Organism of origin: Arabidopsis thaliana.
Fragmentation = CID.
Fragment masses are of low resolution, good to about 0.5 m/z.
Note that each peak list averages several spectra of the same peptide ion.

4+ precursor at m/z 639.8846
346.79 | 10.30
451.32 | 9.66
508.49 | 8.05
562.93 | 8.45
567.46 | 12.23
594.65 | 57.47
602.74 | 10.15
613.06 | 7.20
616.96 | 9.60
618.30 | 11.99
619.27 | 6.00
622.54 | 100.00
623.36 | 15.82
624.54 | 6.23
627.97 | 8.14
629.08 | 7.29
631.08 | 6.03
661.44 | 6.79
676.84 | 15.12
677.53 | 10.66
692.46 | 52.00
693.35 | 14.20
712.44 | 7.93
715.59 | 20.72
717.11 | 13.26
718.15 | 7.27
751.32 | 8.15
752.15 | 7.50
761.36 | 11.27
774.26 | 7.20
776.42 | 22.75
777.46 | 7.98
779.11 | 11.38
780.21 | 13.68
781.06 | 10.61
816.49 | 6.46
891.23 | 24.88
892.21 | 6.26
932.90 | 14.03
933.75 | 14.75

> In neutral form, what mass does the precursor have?
Using (m/z − 1.00728) × 4, the mass is 2555.509 Da.

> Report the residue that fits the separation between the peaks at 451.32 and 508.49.
gap=57.17; residue=glycine (G); residue mass=57.02

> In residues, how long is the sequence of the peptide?
16 amino acid residues.

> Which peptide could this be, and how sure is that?
[+304.2054]-VSDAVPFLADLK[+304.2054]PSGK[+304.2054], secure, 99%

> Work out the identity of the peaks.
346.79 y4++, 451.32 y1+, 508.49 y2+, 562.93 y5++, 567.46 b8++, 594.65 y11+++, 602.74 b9++, 677.53 b4+, 692.46 y4+, 693.35 y4+ 13C, 712.44 y8++, 717.11 b11++, 776.42 b5+, 777.46 b5+ 13C, 891.23 y11++

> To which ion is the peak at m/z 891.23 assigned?
Peak m/z 891.23 -> y11++: the last 11 residues (PFLADLKPSGK), charge 2+.

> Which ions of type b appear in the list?
b4, b5, b8, b9 and b11.

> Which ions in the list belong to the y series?
y1, y2, y4, y5, y8 and y11.

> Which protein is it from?
Dihydroxy-acid dehydratase, chloroplastic (DHAD, Q9LIR4), residues 347 to 362.